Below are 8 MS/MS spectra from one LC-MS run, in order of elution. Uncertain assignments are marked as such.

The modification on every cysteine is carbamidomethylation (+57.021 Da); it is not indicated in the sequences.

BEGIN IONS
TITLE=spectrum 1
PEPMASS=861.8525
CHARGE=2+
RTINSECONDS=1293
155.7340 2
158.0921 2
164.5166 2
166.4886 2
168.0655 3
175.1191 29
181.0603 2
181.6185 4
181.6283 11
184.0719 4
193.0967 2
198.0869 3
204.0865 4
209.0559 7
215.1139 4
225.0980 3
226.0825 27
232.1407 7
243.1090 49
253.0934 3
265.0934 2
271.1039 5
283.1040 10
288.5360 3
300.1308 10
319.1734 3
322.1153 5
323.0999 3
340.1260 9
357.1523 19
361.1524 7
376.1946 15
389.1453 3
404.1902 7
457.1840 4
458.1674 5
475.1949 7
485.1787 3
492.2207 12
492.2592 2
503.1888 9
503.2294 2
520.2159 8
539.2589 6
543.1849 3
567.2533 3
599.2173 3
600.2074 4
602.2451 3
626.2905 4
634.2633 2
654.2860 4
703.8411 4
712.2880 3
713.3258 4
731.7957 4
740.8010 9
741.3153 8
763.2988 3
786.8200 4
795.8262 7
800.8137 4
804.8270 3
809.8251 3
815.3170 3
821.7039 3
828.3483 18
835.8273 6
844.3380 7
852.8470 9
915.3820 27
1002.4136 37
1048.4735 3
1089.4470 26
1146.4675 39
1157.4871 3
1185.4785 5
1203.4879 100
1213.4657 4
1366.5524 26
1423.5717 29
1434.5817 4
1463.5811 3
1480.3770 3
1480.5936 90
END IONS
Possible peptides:
- NQGGYGGSSSSS[+27.9949]SYGSGR (45%)
- NQGGYGGSSSSSS[+27.9949]YGSGR (25%)
- NQGGYGGSSSS[+27.9949]SSYGSGR (15%)
The doubt is over which residue is modified.
Peaks accounted for for the first candidate:
y13	1203.4879
y16	1480.5936
b2	243.1090
y12	1146.4675
y10	1002.4136
y15	1423.5717
y1	175.1191
b2-NH3	226.0825
y9	915.3820
y14	1366.5524
y11	1089.4470
b4	357.1523
y8	828.3483
y4	376.1946
a5	492.2207
b3	300.1308
b3-NH3	283.1040
y16^2	740.8010
p-H2O^2	852.8470
b5-NH3	503.1888
b4-NH3	340.1260
y7	741.3153
b5	520.2159
y17-H2O^2	795.8262
y2	232.1407
y5	539.2589
y13-H2O	1185.4785
y6	626.2905
a2	215.1139
y16-H2O^2	731.7957
y16-NH3	1463.5811
y3	319.1734
y17^2	804.8270
y15^2	712.2880
b2-H2O	225.0980
y13^2	602.2451
b7	634.2633
y1-NH3	158.0921

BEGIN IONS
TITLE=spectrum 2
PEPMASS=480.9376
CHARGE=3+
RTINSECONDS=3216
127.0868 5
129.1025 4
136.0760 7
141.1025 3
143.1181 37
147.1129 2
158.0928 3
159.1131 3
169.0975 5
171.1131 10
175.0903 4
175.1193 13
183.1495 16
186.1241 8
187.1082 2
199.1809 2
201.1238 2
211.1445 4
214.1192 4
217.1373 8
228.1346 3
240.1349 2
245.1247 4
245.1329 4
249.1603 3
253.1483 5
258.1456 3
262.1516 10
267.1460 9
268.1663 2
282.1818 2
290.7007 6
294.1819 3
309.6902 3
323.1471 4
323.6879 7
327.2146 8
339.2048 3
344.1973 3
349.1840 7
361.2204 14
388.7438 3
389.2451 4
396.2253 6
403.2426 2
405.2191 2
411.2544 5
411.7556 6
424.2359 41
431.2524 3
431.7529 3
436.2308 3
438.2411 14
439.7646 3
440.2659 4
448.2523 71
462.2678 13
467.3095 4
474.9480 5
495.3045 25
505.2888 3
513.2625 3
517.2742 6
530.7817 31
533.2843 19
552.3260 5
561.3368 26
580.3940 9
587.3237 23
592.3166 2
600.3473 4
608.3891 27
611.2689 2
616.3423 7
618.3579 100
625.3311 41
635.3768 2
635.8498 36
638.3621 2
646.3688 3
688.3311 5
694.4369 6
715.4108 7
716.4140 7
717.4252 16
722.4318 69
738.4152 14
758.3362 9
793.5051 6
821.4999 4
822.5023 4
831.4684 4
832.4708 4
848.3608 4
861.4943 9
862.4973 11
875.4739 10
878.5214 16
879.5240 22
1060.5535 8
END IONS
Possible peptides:
- GLPIGQHIYLSSR (99%)
Residues whose order the peaks leave open: G1-L2, G5-Q6
Peaks accounted for:
y5	625.3311
y11^3	424.2359
a2	143.1181
y11^2	635.8498
y9^2	530.7817
y10^2	587.3237
int. PIGQH	533.2843
y6	738.4152
y7^2	438.2411
y1	175.1193
y4	462.2678
y2	262.1516
b2	171.1131
y7	875.4739
y9	1060.5535
y3	349.1840
Y immonium	136.0760
int. PIGQ	396.2253
y2-NH3	245.1247
int. GQH	323.1471
int. PIGQHI	646.3688
int. IGQH	436.2308
y1-NH3	158.0928
b3	268.1663

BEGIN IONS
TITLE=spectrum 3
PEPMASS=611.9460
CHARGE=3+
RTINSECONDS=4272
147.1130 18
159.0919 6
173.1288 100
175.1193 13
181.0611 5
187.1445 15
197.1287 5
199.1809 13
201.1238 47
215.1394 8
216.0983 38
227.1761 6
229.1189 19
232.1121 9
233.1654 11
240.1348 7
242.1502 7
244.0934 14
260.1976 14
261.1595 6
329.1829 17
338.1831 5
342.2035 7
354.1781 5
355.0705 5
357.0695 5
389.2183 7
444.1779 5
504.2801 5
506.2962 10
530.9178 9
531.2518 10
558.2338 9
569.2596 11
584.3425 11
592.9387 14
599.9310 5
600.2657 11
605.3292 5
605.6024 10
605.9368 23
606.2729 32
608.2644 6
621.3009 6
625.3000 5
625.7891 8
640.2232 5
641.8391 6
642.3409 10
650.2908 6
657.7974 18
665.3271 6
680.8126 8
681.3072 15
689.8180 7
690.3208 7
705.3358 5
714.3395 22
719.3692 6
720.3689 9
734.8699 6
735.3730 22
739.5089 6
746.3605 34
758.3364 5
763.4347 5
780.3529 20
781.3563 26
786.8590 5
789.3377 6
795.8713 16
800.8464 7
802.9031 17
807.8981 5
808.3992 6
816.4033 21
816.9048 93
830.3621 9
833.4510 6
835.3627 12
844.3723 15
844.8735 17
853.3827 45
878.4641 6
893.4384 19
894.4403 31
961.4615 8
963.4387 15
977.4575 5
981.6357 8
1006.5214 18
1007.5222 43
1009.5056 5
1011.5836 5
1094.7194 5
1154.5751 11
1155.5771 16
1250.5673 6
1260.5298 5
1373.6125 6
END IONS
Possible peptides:
- GADYLVTEVENGGSLGSK plus a calcium ion in place of two protons (+37.947 Da), site not determined (90%)
Peaks accounted for:
y16^2	853.3827
a3	216.0983
p-NH3^3	606.2729
p-H2O^3	605.9368
y14^2	714.3395
y1	147.1130
y13^2	657.7974
y16-NH3^2	844.8735
y15^2	795.8713
y16-H2O^2	844.3723
y17^3	592.9387
b3	244.0934
y16^3	569.2596
y15^3 isotope	531.2518
y15^3	530.9178
y8	719.3692
y12^2	608.2644
y15-H2O^2	786.8590
y14-H2O^2	705.3358
y7	605.3292

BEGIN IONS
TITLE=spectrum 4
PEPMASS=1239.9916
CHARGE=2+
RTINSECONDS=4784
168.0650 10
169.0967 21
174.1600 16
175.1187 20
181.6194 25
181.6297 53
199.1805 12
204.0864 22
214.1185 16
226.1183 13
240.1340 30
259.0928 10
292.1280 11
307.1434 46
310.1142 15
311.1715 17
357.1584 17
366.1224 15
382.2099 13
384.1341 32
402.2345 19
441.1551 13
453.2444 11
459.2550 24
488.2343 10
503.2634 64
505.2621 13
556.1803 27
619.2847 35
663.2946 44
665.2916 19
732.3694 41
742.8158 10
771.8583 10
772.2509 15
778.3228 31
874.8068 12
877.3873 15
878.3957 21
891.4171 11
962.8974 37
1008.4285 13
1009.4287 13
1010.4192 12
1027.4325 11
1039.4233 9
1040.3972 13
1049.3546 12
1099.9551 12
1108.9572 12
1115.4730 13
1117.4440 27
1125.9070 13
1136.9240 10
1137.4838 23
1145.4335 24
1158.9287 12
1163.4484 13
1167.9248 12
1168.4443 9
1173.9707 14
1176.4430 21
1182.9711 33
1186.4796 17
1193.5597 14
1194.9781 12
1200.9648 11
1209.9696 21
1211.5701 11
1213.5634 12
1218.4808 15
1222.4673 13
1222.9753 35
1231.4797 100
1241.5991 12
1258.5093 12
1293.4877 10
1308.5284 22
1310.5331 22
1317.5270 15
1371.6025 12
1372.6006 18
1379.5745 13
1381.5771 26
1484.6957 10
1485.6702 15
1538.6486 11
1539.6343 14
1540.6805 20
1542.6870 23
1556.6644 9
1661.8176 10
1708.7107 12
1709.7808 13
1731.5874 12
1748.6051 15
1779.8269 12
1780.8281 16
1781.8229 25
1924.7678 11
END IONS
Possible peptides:
- DMHGDSEYNIMFGPDICGPGTK and a calcium ion in place of two protons (+37.947 Da), position not fixed by the fragments (90%)
Peaks accounted for:
p-NH3^2	1231.4797
y7	732.3694
y6	619.2847
b3	384.1341
b5	556.1803
b10-NH3	1145.4335
y5	459.2550
y4	402.2345
y11	1186.4796
b3-H2O	366.1224
y12	1317.5270
int. HGD	310.1142
b7	772.2509
y21-NH3^2	1173.9707
b4	441.1551
b9	1049.3546
b11	1293.4877
y10	1039.4233

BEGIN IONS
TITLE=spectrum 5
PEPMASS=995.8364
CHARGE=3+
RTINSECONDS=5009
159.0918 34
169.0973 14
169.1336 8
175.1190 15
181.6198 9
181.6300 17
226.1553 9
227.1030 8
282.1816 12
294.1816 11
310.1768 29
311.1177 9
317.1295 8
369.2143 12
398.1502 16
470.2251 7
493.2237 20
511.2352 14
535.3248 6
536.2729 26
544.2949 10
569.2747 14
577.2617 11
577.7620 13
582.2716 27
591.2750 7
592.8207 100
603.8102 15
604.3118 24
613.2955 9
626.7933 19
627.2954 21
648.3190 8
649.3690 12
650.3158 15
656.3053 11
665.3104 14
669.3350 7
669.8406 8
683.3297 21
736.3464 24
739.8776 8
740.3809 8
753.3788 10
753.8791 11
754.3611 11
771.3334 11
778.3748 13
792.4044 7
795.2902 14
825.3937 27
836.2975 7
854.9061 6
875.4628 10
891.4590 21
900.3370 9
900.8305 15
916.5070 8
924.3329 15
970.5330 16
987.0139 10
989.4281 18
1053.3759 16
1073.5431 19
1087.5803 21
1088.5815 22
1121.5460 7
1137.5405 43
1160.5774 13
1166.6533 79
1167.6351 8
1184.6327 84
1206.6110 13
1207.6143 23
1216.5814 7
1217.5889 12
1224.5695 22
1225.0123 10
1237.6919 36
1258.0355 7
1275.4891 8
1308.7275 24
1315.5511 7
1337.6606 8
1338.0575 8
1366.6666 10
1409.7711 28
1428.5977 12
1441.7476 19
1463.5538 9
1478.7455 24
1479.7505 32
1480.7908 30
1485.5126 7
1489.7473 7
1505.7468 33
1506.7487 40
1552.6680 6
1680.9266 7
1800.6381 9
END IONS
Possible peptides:
- APGSSYPPHMQVLLPALSPTM[+15.9949]TMGTVQR picked at isotope +2 (80%)
- APGSSYPPHMQVLLPALSP[+15.9949]TMTMGTVQR picked at isotope +2 (5%)
The doubt is over which residue is modified.
Peaks accounted for for the first candidate:
y10	1137.5405
y14 isotope	1506.7487
y14	1505.7468
b14 isotope	1479.7505
b14	1478.7455
y11	1224.5695
b13^2	683.3297
b12^2 isotope	627.2954
y10-CH4SO	1073.5431
b12^2	626.7933
y14-CH4SO	1441.7476
y1	175.1190
b2	169.0973
y10^2	569.2747
b11^2 isotope	577.7620
y11-CH4SO	1160.5774
y14^2 isotope	753.8791
b11^2	577.2617
y14^2	753.3788
y12^2 isotope	669.8406
y12	1337.6606
b14^2 isotope	740.3809
b14^2	739.8776
y8^2	470.2251
y7	792.4044
y12^2	669.3350

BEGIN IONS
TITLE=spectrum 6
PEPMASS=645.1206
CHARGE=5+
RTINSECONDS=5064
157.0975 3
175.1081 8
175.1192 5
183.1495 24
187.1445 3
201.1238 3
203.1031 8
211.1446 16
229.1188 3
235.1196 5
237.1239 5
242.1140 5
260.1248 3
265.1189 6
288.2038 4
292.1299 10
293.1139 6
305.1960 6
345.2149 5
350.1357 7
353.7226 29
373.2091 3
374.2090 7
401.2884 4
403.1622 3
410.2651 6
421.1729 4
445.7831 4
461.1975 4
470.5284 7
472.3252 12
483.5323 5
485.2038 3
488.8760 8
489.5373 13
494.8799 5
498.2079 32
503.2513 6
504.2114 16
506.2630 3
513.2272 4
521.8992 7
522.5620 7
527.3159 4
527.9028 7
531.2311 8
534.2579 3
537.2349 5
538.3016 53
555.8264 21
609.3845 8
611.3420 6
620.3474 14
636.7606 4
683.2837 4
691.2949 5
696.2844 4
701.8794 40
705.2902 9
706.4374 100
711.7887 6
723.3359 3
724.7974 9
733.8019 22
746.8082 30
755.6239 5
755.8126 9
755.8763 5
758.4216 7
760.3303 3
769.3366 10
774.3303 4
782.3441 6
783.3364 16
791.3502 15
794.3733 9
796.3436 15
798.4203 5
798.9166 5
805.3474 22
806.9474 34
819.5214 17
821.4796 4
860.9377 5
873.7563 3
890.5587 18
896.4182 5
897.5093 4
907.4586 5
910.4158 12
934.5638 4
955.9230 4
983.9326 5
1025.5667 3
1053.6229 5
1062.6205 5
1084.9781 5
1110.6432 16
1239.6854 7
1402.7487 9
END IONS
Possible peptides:
- TTGIVMDSGDGVTHTVPIYEGYALPHAILR plus a calcium ion in place of two protons (+37.947 Da), site not determined (90%)
Peaks accounted for:
y6	706.4374
y14^3	538.3016
y12^2	701.8794
y14^2	806.9474
b15-H2O^2	746.8082
y6^2	353.7226
int. PI-CO	183.1495
b16^2	805.3474
y10^2	555.8264
y8	890.5587
y7	819.5214
y10	1110.6432
int. PI	211.1446
b16-H2O^2	796.3436
y11^2	620.3474
y4	472.3252
b18^2	910.4158
int. GYA	292.1299
y12	1402.7487
b14^2	705.2902
b15^2	755.8126
y5	609.3845
b2	203.1031
a2	175.1081
int. PIY	374.2090
int. YEG	350.1357
y11	1239.6854
y13^2	758.4216
y5^2	305.1960
int. YE-CO	265.1189
int. YE	293.1139
y11-H2O^2	611.3420
int. PIYE	503.2513
y7^2	410.2651
a4	345.2149
y9	1053.6229
b21^2	1084.9781
b3-H2O	242.1140
int. PH	235.1196
y1	175.1192
y8^2	445.7831
b14-H2O^2	696.2844
y3	401.2884
y9^2	527.3159
y2	288.2038
int. EGYA	421.1729
int. PIYEGY	723.3359
int. GV	157.0975
y24^3	873.7563
b4	373.2091
int. VT	201.1238
b3	260.1248

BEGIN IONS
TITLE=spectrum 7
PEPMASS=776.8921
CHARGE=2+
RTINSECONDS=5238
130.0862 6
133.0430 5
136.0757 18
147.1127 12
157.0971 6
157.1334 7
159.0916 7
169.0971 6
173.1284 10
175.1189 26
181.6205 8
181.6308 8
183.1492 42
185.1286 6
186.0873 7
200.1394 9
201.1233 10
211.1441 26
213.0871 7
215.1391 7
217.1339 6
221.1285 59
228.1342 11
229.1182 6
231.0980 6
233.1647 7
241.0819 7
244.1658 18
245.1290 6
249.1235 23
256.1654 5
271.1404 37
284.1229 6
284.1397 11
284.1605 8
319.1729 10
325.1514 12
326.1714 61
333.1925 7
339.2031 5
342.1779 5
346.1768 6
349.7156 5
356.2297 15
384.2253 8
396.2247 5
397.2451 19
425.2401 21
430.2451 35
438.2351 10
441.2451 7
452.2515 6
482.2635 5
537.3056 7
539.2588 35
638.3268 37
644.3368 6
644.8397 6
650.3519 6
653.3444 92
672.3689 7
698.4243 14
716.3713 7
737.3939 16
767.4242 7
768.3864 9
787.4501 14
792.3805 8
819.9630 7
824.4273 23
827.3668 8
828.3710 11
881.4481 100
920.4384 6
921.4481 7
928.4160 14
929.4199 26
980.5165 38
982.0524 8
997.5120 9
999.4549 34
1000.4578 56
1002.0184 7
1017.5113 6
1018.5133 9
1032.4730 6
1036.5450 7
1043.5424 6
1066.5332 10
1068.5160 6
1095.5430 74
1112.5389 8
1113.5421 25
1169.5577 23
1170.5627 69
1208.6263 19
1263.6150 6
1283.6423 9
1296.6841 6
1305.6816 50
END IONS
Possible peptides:
- VGNLGLATS[+27.9949]FFNER (35%)
Peaks accounted for:
b3	271.1404
y8	999.4549
y1	175.1189
y10	1169.5577
a4	356.2297
y7	928.4160
y6	827.3668
b4	384.2253
y9	1112.5389
b5	441.2451
b6-NH3	537.3056
b2	157.0971

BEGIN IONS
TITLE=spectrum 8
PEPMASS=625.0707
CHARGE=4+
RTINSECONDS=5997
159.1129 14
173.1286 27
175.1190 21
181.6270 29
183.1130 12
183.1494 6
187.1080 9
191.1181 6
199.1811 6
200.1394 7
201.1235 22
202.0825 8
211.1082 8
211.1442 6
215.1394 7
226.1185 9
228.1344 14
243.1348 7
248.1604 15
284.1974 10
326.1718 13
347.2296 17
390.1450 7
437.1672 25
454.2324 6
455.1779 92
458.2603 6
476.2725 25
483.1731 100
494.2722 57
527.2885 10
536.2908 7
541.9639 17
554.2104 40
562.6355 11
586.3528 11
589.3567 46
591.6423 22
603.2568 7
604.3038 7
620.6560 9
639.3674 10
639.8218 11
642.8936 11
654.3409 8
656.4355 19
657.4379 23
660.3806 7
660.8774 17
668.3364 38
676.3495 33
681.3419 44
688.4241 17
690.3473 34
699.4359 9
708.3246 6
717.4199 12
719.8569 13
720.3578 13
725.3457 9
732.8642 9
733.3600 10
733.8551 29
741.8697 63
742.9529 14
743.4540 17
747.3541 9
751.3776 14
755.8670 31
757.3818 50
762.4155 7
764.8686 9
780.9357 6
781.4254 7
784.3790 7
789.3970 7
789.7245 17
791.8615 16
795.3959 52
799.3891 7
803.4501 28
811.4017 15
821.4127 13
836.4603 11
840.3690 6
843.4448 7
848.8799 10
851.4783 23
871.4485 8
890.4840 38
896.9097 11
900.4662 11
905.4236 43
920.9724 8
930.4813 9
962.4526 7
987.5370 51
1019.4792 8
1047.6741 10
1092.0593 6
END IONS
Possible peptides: none found

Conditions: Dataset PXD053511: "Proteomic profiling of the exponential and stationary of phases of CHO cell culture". The biological material was derived from Cricetulus griseus. Experimental condition: strain: CHO-K1GS (non-antibody producing); material: cell pellet; medium: CD FortiCHO with 4 mM L-glutamine; treatment: cycloheximide before harvest; dose: 100 µg/ml for 5 min; time: 96 h (exponential phase). Enzyme: trypsin. Measured on Orbitrap Eclipse (HCD).